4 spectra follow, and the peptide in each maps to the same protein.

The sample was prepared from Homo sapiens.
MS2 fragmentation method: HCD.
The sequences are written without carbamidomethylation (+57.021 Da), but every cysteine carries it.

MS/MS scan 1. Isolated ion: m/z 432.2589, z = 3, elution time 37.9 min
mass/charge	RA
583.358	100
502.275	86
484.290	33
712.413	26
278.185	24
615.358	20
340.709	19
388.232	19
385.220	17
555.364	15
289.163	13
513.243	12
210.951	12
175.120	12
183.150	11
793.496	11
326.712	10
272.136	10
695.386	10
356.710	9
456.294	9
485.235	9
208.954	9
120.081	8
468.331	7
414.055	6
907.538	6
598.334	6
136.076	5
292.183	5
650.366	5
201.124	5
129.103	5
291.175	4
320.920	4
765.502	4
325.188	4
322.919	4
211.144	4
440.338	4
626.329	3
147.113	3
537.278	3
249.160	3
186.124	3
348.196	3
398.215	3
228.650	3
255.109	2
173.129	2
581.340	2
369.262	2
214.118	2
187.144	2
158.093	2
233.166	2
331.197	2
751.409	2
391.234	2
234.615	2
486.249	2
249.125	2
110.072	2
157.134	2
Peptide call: [Carbamyl]-GKRVVPLNVNR (prob. 0.90)
What each peak is:
| m/z | ion |
|---|---|
| 158.09 | y1-NH3 |
| 175.12 | y1 |
| 183.15 | int(PL-CO) |
| 186.12 | int(NV-CO) |
| 211.14 | int(PL) |
| 214.12 | int(NV) |
| 272.14 | y2-NH3 |
| 289.16 | y2 |
| 292.18 | b5++ |
| 325.19 | int(PLN) |
| 340.71 | b6++ |
| 348.20 | y6-NH3++ |
| 356.71 | y6++ |
| 388.23 | y3 |
| 502.28 | y4 |
| 598.33 | y5-NH3 |
| 615.36 | y5 |
| 695.39 | y6-NH3 |
| 712.41 | y6 |
| 793.50 | b7 |
| 907.54 | b8 |

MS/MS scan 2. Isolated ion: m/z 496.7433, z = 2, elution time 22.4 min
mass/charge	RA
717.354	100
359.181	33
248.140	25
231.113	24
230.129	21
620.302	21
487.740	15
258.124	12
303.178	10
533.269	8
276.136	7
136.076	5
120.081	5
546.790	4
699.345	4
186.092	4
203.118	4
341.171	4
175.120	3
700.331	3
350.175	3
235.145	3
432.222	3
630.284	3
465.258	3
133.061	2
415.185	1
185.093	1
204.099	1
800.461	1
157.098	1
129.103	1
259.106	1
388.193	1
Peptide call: QFPSTEQR (prob. 0.99)
What each peak is:
| m/z | ion |
|---|---|
| 120.08 | imm(F) |
| 157.10 | int(PS-CO) |
| 175.12 | y1 |
| 185.09 | int(PS) |
| 248.14 | a2 |
| 258.12 | b2-H2O |
| 259.11 | b2-NH3 |
| 276.14 | b2 |
| 303.18 | y2 |
| 350.18 | y6-H2O++ |
| 359.18 | y6++ |
| 415.19 | int(PSTE) |
| 432.22 | y3 |
| 487.74 | parent-H2O++ |
| 533.27 | y4 |
| 620.30 | y5 |
| 699.35 | y6-H2O |
| 700.33 | y6-NH3 |
| 717.35 | y6 |

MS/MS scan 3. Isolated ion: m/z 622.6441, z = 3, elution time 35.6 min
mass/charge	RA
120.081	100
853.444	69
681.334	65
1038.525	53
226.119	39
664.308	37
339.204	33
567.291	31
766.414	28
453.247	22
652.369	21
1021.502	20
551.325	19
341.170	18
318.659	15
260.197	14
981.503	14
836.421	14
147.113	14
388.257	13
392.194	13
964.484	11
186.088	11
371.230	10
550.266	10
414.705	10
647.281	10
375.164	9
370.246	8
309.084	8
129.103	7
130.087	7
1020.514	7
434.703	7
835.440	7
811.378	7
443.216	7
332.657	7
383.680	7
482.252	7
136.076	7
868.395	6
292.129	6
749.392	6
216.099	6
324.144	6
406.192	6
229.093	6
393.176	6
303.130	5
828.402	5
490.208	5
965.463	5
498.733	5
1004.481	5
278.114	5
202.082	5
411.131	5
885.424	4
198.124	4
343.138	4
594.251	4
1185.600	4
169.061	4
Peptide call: PQINNNFGQSNTYQLK (prob. 0.99)
What each peak is:
| m/z | ion |
|---|---|
| 120.08 | imm(F) |
| 129.10 | y1-H2O |
| 130.09 | y1-NH3 |
| 136.08 | imm(Y) |
| 147.11 | y1 |
| 186.09 | int(GQ) |
| 198.12 | a2 |
| 202.08 | int(SN) |
| 216.10 | int(QS) |
| 226.12 | b2 |
| 229.09 | int(NN) |
| 260.20 | y2 |
| 292.13 | int(YQ) |
| 303.13 | int(SNT) |
| 339.20 | b3 |
| 343.14 | int(NNN) |
| 370.25 | y3-H2O |
| 371.23 | y3-NH3 |
| 388.26 | y3 |
| 393.18 | int(TYQ) |
| 453.25 | b4 |
| 482.25 | y8-H2O++ |
| 490.21 | int(NNNF) |
| 550.27 | b5-NH3 |
| 551.33 | y4 |
| 567.29 | b5 |
| 652.37 | y5 |
| 664.31 | b6-NH3 |
| 681.33 | b6 |
| 749.39 | y6-NH3 |
| 766.41 | y6 |
| 811.38 | b7-NH3 |
| 828.40 | b7 |
| 835.44 | y7-H2O |
| 836.42 | y7-NH3 |
| 853.44 | y7 |
| 868.40 | b8-NH3 |
| 885.42 | b8 |
| 964.48 | y8-NH3 |
| 981.50 | y8 |
| 1020.51 | y9-H2O |
| 1021.50 | y9-NH3 |
| 1038.53 | y9 |
| 1185.60 | y10 |

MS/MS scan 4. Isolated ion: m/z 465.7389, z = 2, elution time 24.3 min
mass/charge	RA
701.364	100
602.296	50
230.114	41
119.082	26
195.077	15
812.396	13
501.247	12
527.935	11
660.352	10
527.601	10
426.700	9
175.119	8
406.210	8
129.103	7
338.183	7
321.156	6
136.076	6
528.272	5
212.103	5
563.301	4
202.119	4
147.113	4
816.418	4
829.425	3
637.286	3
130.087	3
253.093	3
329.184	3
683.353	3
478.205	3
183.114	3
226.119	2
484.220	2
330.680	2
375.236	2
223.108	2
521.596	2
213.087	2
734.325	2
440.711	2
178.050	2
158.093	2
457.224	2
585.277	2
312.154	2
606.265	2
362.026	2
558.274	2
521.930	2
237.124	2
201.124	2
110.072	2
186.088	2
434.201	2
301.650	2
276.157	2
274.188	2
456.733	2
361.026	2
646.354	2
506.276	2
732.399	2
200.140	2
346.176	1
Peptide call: TQVTYYR (prob. 0.99)
What each peak is:
| m/z | ion |
|---|---|
| 136.08 | imm(Y) |
| 158.09 | y1-NH3 |
| 175.12 | y1 |
| 183.11 | int(VT-H2O) |
| 201.12 | int(VT) |
| 202.12 | a2 |
| 212.10 | b2-H2O |
| 213.09 | b2-NH3 |
| 230.11 | b2 |
| 301.65 | y4++ |
| 312.15 | b3-NH3 |
| 321.16 | y2-NH3 |
| 329.18 | b3 |
| 338.18 | y2 |
| 406.21 | y6-H2O++ |
| 456.73 | parent-H2O++ |
| 457.22 | parent-NH3++ |
| 484.22 | y3-NH3 |
| 501.25 | y3 |
| 602.30 | y4 |
| 683.35 | y5-H2O |
| 701.36 | y5 |
| 812.40 | y6-NH3 |
| 829.43 | y6 |

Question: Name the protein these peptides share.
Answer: Transmembrane protease serine 11A (TMPRSS11A, Q6ZMR5).

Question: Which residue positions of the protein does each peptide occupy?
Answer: PQINNNFGQSNTYQLK (60-75), QFPSTEQR (122-129), GKRVVPLNVNR (176-186), TQVTYYR (403-409).

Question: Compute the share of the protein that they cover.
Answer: 10% (42 of 418 residues).